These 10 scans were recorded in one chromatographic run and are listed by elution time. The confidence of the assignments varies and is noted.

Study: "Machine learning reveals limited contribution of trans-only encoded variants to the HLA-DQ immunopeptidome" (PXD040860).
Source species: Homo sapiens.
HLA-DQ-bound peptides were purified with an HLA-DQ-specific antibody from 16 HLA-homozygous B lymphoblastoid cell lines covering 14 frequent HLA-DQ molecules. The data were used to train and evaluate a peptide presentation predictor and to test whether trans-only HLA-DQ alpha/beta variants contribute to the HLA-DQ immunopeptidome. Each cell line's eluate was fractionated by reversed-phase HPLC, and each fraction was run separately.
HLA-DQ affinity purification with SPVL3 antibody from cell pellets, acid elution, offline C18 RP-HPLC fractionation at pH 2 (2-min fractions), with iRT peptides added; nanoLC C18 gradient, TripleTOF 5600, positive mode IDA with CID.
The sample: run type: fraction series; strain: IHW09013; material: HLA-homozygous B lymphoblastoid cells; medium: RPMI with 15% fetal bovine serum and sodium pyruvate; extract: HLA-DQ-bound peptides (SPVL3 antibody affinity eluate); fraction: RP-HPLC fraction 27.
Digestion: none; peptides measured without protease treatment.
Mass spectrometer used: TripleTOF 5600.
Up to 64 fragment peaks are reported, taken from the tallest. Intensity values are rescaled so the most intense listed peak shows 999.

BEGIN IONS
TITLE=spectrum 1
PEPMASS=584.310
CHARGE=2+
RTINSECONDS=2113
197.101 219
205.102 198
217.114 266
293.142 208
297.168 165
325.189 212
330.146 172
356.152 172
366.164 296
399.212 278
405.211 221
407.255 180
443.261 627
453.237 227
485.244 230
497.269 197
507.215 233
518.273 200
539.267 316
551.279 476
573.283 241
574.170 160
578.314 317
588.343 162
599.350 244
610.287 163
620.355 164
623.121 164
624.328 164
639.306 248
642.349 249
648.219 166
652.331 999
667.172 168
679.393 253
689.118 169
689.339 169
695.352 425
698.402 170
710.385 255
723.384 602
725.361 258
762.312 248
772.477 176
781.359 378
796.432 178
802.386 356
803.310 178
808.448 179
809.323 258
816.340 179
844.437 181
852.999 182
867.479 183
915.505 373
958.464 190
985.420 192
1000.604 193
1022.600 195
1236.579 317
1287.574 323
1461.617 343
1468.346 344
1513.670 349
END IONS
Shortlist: no confident match

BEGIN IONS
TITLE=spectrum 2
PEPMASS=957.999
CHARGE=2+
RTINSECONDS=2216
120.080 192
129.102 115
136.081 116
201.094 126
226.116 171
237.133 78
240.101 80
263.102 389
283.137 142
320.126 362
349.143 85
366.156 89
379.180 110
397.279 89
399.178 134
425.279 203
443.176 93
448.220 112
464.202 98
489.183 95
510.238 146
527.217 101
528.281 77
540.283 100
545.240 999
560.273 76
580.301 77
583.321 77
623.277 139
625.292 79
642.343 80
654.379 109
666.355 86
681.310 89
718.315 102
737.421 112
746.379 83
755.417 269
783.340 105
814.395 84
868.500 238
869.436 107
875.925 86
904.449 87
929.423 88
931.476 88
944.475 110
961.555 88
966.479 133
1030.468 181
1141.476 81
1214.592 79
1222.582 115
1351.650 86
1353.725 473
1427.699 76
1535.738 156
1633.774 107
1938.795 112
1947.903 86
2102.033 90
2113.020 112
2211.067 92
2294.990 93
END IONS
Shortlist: no peptide assigned

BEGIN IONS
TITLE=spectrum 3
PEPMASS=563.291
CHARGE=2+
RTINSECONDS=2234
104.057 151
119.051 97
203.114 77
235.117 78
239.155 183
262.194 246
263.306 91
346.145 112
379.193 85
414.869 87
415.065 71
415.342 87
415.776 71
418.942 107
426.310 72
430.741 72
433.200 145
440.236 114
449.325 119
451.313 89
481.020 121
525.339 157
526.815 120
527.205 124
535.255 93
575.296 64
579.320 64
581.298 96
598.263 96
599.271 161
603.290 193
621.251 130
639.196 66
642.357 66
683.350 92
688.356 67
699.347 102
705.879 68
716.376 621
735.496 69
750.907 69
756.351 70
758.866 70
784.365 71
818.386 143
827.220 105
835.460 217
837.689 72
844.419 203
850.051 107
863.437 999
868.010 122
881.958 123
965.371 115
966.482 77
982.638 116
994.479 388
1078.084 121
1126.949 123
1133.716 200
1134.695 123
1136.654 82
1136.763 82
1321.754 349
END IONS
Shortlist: unassigned

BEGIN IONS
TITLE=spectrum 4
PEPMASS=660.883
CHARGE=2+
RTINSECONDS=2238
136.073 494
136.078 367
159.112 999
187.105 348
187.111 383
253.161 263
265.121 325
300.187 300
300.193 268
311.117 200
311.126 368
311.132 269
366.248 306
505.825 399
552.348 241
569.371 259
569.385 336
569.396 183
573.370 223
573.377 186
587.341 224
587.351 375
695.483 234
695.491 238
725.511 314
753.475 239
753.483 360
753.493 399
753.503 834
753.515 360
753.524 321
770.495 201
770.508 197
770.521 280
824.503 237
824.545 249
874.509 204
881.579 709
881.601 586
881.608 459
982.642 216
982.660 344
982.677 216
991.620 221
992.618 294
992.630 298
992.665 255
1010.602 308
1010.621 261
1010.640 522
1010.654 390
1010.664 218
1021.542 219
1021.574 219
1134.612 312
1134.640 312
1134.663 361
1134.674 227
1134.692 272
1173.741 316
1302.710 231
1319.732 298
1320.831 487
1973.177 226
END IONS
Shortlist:
#1 SVLLRLAKEYE, 98%
Peak annotations:
136.078: Y immonium
159.112: a2
187.105: b2
300.193: b3
311.126: y2
505.825: b9++
552.348: b5-NH3
569.371: b5
587.351: b10++
725.511: a7
753.503: b7
881.601: b8
982.642: a9
992.630: b9-H2O
1010.640: b9
1021.574: y8
1134.663: y9

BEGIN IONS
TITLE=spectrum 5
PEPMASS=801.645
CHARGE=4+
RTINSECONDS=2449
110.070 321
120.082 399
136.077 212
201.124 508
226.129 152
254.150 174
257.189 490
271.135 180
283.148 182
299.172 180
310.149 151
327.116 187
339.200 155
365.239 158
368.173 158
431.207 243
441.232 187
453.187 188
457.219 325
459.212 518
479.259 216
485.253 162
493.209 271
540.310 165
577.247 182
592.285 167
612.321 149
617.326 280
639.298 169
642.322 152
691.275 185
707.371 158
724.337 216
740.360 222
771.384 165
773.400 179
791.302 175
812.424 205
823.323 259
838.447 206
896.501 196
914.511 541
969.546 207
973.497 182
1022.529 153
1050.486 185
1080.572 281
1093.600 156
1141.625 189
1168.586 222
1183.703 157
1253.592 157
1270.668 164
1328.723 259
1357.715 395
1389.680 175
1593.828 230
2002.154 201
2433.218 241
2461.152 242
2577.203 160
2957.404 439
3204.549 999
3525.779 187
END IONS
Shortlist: no confident match

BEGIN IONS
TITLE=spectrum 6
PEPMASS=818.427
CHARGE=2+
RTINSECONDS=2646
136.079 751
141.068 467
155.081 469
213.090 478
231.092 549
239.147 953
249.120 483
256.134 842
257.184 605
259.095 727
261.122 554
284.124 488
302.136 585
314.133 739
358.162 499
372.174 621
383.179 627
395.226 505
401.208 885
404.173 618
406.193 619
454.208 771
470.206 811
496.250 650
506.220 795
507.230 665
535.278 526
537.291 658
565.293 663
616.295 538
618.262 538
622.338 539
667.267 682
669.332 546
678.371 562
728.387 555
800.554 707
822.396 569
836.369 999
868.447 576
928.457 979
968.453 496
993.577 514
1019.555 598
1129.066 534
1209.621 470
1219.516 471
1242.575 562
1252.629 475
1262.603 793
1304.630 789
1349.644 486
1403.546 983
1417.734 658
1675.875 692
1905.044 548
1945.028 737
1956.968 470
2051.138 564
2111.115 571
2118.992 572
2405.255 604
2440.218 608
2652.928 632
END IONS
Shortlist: no reliable match

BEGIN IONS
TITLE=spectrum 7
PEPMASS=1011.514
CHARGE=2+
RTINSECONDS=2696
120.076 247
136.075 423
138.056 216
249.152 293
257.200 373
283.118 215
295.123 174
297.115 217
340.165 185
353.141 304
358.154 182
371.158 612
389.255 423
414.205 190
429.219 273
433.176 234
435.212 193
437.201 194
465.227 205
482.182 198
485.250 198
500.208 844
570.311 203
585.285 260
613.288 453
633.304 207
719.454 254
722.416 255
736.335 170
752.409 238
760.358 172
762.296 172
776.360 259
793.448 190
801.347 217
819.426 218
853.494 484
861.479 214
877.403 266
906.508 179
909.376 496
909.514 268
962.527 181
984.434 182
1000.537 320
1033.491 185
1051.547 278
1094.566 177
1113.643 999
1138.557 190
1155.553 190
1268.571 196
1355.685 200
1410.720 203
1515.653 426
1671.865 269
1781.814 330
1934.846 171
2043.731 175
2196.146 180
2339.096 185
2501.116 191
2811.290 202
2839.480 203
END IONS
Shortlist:
#1 FKISYLTFLPSADEIYD, 85%
Peak annotations:
120.076: a1
136.075: Y immonium
297.115: y2
371.158: PSAD internal
389.255: b3
613.288: PSADEI internal
752.409: b6
853.494: b7
909.376: y8
1000.537: b8
1113.643: b9

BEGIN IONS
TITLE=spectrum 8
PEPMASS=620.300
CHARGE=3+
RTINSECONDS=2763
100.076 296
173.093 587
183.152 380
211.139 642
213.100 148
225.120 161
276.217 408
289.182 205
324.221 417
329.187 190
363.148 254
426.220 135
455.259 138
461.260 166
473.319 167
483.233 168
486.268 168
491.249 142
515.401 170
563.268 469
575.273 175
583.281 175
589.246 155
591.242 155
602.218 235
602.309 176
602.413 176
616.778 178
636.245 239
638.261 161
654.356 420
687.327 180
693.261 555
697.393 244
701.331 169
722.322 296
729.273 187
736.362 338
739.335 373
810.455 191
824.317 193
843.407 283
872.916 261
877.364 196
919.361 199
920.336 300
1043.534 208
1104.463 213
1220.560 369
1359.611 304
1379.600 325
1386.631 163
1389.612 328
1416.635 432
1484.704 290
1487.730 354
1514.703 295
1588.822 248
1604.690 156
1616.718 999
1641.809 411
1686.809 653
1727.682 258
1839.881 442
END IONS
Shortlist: no peptide assigned

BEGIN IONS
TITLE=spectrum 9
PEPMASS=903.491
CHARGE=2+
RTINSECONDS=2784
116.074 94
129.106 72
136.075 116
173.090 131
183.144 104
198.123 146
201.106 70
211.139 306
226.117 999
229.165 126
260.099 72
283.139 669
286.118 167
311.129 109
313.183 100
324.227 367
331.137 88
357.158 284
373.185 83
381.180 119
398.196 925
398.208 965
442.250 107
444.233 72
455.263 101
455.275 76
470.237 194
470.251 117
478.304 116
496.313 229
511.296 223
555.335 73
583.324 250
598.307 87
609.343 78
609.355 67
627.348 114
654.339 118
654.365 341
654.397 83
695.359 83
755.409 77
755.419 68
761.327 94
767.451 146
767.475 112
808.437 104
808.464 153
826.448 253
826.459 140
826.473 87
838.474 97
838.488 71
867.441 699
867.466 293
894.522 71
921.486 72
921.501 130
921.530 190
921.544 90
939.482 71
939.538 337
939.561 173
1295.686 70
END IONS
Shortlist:
#1 ATPLLMQALPMGALPQGP, 99%
Peak annotations:
116.074: y1
173.090: b2
283.139: y3-H2O
286.118: PMG internal
313.183: QAL internal
324.227: PLL internal
357.158: PMGA internal
373.185: LMQ internal
381.180: y4-NH3
398.208: y4
444.233: LMQA internal
455.275: PLLM internal
470.237: PMGAL internal
478.304: b5-H2O
496.313: b5
511.296: y5
583.324: PLLMQ internal
609.343: b6-H2O
627.348: b6
654.365: PLLMQA internal
755.409: b7
808.437: b8-H2O
826.448: b8
867.441: y9
921.530: b9-H2O
939.538: b9
1295.686: b13

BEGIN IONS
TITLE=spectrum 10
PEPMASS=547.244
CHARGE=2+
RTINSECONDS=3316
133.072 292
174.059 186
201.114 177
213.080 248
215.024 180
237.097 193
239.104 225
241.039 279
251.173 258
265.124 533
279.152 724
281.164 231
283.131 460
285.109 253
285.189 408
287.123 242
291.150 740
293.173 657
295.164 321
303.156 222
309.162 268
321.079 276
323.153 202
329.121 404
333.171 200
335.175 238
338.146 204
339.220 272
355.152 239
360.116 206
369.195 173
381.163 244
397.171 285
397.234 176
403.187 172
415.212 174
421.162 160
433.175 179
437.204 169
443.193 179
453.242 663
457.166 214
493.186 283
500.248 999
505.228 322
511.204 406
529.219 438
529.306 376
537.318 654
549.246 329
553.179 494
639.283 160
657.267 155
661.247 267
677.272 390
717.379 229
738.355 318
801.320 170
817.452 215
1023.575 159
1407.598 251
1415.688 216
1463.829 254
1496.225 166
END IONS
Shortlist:
#1 (+42.01)-MEGPLSVFGD, 75%
Peak annotations:
174.059: b1
338.146: y3
360.116: b3
437.204: y4
457.166: b4
639.283: b6-H2O
657.267: b6
738.355: b7-H2O